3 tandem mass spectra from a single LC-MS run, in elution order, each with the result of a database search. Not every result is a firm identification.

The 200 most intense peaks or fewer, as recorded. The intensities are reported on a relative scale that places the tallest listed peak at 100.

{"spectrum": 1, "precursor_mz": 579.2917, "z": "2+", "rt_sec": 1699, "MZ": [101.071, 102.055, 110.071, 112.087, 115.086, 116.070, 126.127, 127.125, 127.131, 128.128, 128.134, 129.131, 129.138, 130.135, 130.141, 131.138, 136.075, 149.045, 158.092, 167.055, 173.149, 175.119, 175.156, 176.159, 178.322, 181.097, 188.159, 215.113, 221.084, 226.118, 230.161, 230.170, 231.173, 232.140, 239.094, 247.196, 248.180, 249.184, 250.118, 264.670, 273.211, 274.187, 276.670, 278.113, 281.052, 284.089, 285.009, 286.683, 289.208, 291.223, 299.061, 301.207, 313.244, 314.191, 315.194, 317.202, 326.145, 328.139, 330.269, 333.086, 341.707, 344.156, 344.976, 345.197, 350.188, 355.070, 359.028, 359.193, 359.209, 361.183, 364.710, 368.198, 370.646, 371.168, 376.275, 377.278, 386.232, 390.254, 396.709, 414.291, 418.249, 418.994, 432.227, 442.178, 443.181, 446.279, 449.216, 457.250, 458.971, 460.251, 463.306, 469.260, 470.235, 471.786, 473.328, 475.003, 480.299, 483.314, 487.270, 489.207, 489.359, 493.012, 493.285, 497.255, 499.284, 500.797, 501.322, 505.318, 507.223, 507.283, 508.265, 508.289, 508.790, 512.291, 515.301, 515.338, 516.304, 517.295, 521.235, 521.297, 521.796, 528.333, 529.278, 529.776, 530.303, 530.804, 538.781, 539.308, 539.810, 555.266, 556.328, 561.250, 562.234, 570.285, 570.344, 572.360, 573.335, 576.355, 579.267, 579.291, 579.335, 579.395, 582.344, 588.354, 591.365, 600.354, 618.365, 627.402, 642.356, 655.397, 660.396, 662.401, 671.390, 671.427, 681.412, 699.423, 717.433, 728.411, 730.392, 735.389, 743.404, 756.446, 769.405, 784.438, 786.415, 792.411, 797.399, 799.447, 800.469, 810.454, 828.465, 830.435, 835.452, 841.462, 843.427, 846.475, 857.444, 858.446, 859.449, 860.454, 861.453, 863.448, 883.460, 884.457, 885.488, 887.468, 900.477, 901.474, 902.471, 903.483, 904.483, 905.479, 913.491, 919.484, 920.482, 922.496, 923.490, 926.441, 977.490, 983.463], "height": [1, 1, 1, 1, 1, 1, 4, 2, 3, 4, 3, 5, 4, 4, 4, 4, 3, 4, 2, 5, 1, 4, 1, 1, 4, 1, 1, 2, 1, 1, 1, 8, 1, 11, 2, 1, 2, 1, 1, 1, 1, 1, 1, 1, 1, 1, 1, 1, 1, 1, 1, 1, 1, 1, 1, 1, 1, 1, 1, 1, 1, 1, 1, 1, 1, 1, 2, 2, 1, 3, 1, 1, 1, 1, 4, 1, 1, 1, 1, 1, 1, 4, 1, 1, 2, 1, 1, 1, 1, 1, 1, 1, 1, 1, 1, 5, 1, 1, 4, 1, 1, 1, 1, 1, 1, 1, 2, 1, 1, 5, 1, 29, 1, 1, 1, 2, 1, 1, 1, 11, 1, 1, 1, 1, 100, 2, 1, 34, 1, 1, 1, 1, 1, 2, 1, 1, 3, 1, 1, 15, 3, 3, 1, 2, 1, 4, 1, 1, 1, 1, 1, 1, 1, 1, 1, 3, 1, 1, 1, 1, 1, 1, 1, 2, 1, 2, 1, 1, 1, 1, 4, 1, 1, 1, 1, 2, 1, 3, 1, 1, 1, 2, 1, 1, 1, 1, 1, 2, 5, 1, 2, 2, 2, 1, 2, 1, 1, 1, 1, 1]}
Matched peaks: 102.055 (imm E) | 112.087 (imm R-NH3) | 126.127 (reporter) | 127.125 (reporter) | 127.131 (reporter) | 128.128 (reporter) | 128.134 (reporter) | 129.131 (reporter) | 129.138 (reporter) | 130.135 (reporter) | 130.141 (reporter) | 131.138 (reporter) | 158.092 (y1-NH3) | 175.119 (y1) | 215.113 (y2-NH3) | 230.170 (intact tag) | 231.173 (intact tag M+1) | 232.140 (y2) | 289.208 (a1) | 317.202 (b1) | 344.156 (y3-NH3) | 361.183 (y3) | 390.254 (a2) | 418.249 (b2) | 460.251 (y4) | 487.270 (b3-H3PO4) | 530.303 (precursor-H3PO4 2+) | 530.804 (precursor-H3PO4 2+ M+1) | 570.285 (precursor-H2O 2+) | 573.335 (y5) | 579.291 (precursor 2+) | 600.354 (b4-H3PO4) | 642.356 (y6-H3PO4) | 699.423 (b5-H3PO4) | 743.404 (y7-H3PO4) | 769.405 (a5) | 797.399 (b5) | 828.465 (b6-H3PO4) | 885.488 (b7-H3PO4) | 926.441 (b6) | 983.463 (b7)
Suggested sequence: (+229.16)-STS(+79.97)LVEGR
Confidence: tentative, 60%
Other possibilities: (+229.16)-ST(+79.97)SLVEGR (speculative, 35%)

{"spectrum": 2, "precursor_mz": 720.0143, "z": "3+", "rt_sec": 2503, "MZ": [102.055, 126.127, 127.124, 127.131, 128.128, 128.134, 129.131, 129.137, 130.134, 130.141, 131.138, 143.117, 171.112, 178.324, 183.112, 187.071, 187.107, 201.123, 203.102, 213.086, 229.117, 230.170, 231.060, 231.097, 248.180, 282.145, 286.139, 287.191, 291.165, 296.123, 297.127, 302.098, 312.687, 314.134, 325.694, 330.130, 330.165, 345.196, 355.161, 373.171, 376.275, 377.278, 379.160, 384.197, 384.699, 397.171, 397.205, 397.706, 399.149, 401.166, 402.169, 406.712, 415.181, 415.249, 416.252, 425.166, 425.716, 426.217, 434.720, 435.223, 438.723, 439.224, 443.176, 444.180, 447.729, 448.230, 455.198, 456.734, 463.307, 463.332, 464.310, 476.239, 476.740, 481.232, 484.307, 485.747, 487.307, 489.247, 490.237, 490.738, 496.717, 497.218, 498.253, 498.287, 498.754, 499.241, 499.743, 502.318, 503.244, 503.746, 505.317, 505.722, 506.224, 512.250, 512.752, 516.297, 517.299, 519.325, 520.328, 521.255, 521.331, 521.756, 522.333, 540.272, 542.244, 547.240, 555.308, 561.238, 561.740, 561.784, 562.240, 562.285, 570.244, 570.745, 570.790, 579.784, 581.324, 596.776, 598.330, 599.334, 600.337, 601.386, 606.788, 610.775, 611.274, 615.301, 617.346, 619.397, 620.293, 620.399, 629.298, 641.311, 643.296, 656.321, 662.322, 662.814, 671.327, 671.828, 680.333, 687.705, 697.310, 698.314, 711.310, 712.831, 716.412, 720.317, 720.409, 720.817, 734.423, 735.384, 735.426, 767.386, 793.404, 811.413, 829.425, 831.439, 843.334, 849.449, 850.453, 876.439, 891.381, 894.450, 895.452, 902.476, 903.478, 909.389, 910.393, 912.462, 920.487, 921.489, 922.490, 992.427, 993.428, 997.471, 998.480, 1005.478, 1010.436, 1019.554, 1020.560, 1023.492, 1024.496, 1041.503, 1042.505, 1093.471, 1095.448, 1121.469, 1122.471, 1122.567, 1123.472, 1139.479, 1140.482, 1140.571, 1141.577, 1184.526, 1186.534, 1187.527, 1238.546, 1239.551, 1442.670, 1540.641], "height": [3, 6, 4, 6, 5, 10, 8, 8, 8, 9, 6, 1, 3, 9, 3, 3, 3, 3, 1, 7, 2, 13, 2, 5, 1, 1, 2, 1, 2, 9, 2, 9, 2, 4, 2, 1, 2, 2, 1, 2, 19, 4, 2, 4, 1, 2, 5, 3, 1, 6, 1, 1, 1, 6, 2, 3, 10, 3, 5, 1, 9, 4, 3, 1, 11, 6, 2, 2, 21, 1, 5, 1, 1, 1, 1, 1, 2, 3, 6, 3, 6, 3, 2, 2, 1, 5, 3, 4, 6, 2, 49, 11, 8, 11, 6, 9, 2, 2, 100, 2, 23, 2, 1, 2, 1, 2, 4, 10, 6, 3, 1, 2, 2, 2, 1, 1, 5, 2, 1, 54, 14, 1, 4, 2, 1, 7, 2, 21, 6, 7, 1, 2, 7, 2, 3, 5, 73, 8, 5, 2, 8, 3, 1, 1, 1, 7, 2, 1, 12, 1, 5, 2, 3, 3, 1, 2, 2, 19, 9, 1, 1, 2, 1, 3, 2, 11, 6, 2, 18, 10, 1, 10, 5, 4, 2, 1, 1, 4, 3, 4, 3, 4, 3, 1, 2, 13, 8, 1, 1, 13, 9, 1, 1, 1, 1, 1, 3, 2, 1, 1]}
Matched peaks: 102.055 (imm E) | 126.127 (reporter) | 127.124 (reporter) | 127.131 (reporter) | 128.128 (reporter) | 128.134 (reporter) | 129.131 (reporter) | 129.137 (reporter) | 130.134 (reporter) | 130.141 (reporter) | 131.138 (reporter) | 143.117 (int(VA-CO)) | 171.112 (int(VA)) | 187.071 (int(AD)) | 201.123 (int(EV-CO)) | 203.102 (int(TE-CO)) | 213.086 (int(PD)) | 229.117 (int(EV)) | 230.170 (intact tag) | 231.060 (int(DD)) | 231.097 (int(TE)) | 286.139 (int(VAD)) | 287.191 (b1) | 296.123 (int(PDT-H2O)) | 297.127 (int(PDT-H2O) M+1) | 302.098 (int(ADD)) | 314.134 (int(PDT)) | 330.130 (int(DDV)) | 330.165 (int(TEV)) | 376.275 (y1) | 377.278 (y1 M+1) | 401.166 (int(VADD)) | 402.169 (int(VADD) M+1) | 415.181 (int(EVAD)) | 415.249 (b2) | 416.252 (b2 M+1) | 443.176 (int(PDTE)) | 444.180 (int(PDTE) M+1) | 463.307 (y2) | 464.310 (y2 M+1) | 498.287 (b3-H2O) | 502.318 (y3-H2O) | 516.297 (b3) | 517.299 (b3 M+1) | 520.328 (y3) | 521.331 (y3 M+1) | 522.333 (y3 M+2) | 542.244 (int(PDTEV)) | 599.334 (b4-H3PO4) | 600.337 (b4-H3PO4 M+1) | 601.386 (y4-H2O) | 619.397 (y4) | 620.399 (y4 M+1) | 697.310 (b4) | 698.314 (b4 M+1) | 716.412 (y5-H2O) | 734.423 (y5) | 735.426 (y5 M+1) | 811.413 (b6-H3PO4) | 831.439 (y6-H2O) | 849.449 (y6) | 850.453 (y6 M+1) | 891.381 (b6-H2O) | 902.476 (y7-H2O) | 903.478 (y7-H2O M+1) | 909.389 (b6) | 910.393 (b6 M+1) | 912.462 (b7-H3PO4) | 920.487 (y7) | 921.489 (y7 M+1) | 922.490 (y7 M+2) | 992.427 (b7-H2O) | 993.428 (b7-H2O M+1) | 1010.436 (b7) | 1019.554 (y8) | 1020.560 (y8 M+1) | 1041.503 (b8-H3PO4) | 1042.505 (b8-H3PO4 M+1) | 1121.469 (b8-H2O) | 1122.471 (b8-H2O M+1) | 1123.472 (b8-H2O M+2) | 1139.479 (b8) | 1140.482 (b8 M+1) | 1140.571 (b9-H3PO4) | 1141.577 (b9-H3PO4 M+1) | 1238.546 (b9) | 1239.551 (b9 M+1)
Suggested sequence: (+229.16)-GQTT(+79.97)PDTEVADDVGSK(+229.16)
Confidence: firm, 98%
Other possibilities: none found

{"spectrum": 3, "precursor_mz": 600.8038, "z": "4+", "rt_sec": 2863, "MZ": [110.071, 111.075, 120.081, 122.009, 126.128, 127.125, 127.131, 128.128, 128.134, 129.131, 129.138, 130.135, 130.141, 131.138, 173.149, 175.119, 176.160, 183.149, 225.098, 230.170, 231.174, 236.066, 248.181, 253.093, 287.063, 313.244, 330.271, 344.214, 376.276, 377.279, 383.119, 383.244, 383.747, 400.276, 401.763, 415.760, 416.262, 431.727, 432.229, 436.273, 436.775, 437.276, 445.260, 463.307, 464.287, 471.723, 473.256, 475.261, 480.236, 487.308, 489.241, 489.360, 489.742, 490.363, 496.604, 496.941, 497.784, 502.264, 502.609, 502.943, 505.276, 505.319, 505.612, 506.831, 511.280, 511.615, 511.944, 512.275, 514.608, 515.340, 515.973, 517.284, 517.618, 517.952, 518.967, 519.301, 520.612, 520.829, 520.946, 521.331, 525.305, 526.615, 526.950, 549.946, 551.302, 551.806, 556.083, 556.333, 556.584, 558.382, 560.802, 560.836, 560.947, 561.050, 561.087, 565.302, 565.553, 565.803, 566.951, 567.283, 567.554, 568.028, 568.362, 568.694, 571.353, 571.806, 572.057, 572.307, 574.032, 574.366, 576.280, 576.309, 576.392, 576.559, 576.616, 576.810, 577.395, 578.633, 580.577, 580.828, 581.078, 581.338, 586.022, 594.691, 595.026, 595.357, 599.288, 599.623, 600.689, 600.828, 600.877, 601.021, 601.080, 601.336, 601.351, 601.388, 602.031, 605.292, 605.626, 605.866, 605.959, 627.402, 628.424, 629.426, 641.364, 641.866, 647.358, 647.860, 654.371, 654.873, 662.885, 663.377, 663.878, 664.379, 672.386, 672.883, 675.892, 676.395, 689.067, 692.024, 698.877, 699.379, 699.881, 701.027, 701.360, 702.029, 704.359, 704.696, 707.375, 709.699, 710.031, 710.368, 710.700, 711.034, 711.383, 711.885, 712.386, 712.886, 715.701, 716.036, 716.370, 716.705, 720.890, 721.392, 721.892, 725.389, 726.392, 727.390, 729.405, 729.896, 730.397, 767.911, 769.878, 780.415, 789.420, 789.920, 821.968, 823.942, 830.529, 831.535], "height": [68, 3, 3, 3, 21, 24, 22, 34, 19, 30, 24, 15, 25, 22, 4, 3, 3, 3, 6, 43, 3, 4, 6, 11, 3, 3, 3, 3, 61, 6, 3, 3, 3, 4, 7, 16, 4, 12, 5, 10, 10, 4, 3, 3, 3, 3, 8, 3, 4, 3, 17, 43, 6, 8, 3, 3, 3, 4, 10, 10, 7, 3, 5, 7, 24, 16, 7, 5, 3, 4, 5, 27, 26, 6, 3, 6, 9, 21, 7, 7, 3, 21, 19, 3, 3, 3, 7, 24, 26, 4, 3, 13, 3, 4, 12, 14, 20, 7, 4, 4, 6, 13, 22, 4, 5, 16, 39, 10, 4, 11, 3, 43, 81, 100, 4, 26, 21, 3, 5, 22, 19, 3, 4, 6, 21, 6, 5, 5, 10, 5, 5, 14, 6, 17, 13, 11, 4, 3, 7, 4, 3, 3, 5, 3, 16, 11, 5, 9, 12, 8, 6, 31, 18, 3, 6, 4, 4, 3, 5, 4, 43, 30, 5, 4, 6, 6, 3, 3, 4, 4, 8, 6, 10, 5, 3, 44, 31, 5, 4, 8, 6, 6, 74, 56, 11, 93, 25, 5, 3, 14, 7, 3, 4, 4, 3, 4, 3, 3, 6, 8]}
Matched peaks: 110.071 (imm H) | 111.075 (imm H M+1) | 126.128 (reporter) | 127.125 (reporter) | 127.131 (reporter) | 128.128 (reporter) | 128.134 (reporter) | 129.131 (reporter) | 129.138 (reporter) | 130.135 (reporter) | 130.141 (reporter) | 131.138 (reporter) | 230.170 (intact tag) | 231.174 (intact tag M+1) | 344.214 (b1) | 376.276 (y1) | 377.279 (y1 M+1) | 415.760 (b3 2+) | 416.262 (b3 2+ M+1) | 431.727 (y5 2+) | 432.229 (y5 2+ M+1) | 445.260 (a2) | 464.287 (b4 2+) | 473.256 (b2) | 480.236 (y6-H2O 2+) | 489.241 (y6 2+) | 489.360 (y2) | 489.742 (y6 2+ M+1) | 490.363 (y2 M+1) | 520.829 (b5 2+) | 521.331 (b5 2+ M+1) | 558.382 (y3-H2O) | 571.353 (b6 2+) | 576.309 (precursor-H3PO4 4+) | 576.392 (y3) | 576.559 (precursor-H3PO4 4+ M+1) | 576.810 (precursor-H3PO4 4+ M+2) | 605.866 (b7-H3PO4 2+) | 663.377 (b8-H3PO4 2+) | 663.878 (b8-H3PO4 2+ M+1) | 664.379 (b8-H3PO4 2+ M+2) | 707.375 (y4-H2O) | 720.890 (b9-H3PO4 2+) | 721.392 (b9-H3PO4 2+ M+1) | 721.892 (b9-H3PO4 2+ M+2) | 725.389 (y4) | 726.392 (y4 M+1) | 727.390 (y4 M+2) | 769.878 (b9 2+) | 789.420 (b10-H3PO4 2+) | 789.920 (b10-H3PO4 2+ M+1)
Suggested sequence: (+229.16)-NEK(+229.16)PLTS(+79.97)DDHC(+45.99)SLK(+229.16)
Confidence: good, 85%
Other possibilities: (+229.16)-NEK(+229.16)PLT(+79.97)SDDHC(+45.99)SLK(+229.16) (speculative, 15%)

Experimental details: The material is from Mus musculus. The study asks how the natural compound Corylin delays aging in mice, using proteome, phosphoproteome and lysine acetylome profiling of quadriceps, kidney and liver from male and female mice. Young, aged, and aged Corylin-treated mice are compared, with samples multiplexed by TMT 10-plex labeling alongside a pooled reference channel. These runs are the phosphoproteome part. Sample conditions: strain: C57BL/6J; material: quadriceps muscle; extract: TiO2 phosphopeptide enrichment (acetyl-lysine flow-through); sex: female; mixed groups: young, aged, aged + Corylin, pooled reference. The protease used was trypsin. What were the spectra measured on? Orbitrap Fusion Lumos.